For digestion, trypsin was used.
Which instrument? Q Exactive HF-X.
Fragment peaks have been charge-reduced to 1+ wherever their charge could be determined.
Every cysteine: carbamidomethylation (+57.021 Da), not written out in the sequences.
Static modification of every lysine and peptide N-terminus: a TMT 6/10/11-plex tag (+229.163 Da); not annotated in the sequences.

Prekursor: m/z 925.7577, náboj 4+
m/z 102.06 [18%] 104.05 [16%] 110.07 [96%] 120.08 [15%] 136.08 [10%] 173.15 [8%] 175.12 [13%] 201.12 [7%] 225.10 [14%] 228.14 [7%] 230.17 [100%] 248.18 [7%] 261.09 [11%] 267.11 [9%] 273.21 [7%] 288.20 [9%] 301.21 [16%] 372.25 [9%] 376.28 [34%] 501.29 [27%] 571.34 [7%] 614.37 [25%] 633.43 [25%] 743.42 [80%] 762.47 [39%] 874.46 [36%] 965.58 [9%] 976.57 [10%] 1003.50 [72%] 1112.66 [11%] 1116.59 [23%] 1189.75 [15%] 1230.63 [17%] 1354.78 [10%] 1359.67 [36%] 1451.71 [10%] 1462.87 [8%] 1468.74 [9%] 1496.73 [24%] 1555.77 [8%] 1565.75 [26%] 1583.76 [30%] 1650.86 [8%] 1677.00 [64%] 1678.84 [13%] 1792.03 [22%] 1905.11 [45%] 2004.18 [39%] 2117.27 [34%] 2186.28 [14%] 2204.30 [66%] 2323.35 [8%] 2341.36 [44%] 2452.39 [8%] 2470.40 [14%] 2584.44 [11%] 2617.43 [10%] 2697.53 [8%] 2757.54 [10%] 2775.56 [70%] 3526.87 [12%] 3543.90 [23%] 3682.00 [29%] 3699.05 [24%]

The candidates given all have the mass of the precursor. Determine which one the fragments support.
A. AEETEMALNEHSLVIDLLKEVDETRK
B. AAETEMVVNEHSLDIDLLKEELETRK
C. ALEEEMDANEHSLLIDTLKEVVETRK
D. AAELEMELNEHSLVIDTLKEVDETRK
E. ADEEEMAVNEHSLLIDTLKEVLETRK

D fits best. Matched ions (b and y): 6 for A, 6 for B, 4 for C, 27 for D and 4 for E.

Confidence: 99%
Ions assigned: y1 376.28; y3 633.43; y4 762.47; y6 976.57; y8 1462.87; y10 1677.00; y11 1792.03; y12 1905.11; y13 2004.18; y14 2117.27; y15 2204.30; y16 2341.36; y17 2470.40; y18 2584.44; y19 2697.53; b1 301.21; b2 372.25; b3 501.29; b4 614.37; b5 743.42; b6 874.46; b7 1003.50; b8 1116.59; b9 1230.63; b10 1359.67; b11 1496.73; b12 1583.76; y15-H2O 2186.28; y16-H2O 2323.35; y17-H2O 2452.39; b12-H2O 1565.75; b13-H2O 1678.84; a1 273.21; a11 1468.74; a12 1555.77; internal-SL 201.12; internal-HS 225.10; internal-LN 228.14; internal-EM 261.09; internal-EH 267.11; Imm-E 102.06; Imm-M 104.05; Imm-H 110.07; tag ion 230.17